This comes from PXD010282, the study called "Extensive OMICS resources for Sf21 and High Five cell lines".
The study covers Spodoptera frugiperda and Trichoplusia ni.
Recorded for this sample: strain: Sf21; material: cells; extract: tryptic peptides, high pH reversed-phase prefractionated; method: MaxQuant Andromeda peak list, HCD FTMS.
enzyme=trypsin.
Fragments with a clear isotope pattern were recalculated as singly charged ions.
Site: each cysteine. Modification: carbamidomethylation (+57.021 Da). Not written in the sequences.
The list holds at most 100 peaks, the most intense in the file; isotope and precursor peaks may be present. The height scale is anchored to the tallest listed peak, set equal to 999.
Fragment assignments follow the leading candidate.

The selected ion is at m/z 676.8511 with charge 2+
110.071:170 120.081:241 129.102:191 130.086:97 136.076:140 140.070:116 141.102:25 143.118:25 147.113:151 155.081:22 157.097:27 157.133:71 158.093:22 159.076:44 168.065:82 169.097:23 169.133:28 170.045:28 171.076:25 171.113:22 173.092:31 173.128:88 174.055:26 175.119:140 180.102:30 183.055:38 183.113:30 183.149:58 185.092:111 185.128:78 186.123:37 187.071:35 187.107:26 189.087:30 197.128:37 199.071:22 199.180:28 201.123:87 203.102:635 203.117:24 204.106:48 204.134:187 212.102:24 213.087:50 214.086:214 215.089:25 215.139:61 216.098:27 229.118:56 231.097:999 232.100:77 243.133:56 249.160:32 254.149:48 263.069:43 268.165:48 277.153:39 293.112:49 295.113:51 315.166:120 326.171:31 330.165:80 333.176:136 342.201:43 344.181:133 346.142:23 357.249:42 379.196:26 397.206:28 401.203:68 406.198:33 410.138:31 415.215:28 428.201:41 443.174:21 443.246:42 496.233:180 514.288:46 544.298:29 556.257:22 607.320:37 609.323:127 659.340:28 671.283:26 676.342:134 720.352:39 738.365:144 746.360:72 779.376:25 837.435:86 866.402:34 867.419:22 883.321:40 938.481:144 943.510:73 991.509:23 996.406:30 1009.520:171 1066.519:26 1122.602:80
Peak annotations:
129.102: y1-H2O
130.086: y1-NH3
136.076: Y immonium
147.113: y1
155.081: internal AT-H2O
157.133: internal IA-CO
159.076: internal EG-CO
173.092: internal AT
173.128: internal TV-CO
183.113: internal TV-H2O
185.128: internal IA
186.123: y2-H2O
187.071: internal EG
187.107: y2-NH3
201.123: internal TV
203.102: a2
204.106: a2 M+1
204.134: y2
213.087: b2-H2O
215.139: internal EI-CO
229.118: internal VE
231.097: b2
232.100: b2 M+1
243.133: internal EI
249.160: internal LY-CO
277.153: internal LY
293.112: internal YE
315.166: y3-H2O
326.171: b3-H2O
330.165: internal TVE
333.176: y3
342.201: internal VEL
344.181: b3
397.206: b4-H2O
401.203: internal ATVE
406.198: internal ELY
415.215: b4
443.246: internal TVEL
609.323: y5
720.352: y6-H2O
738.365: y6
837.435: y7
938.481: y8
991.509: y9-H2O
1009.520: y9
1122.602: y10
Match: TEIATVELYEGK
Certainty: almost certain, 99%
Runners-up: none close
Modified residues: none; Chemical formula: C60H97N13O22; Calculated monoisotopic mass: 1351.6871 Da; Precursor mass error: +0.4 ppm; Matched intensity: 63%; Bonds covered: 9 of 11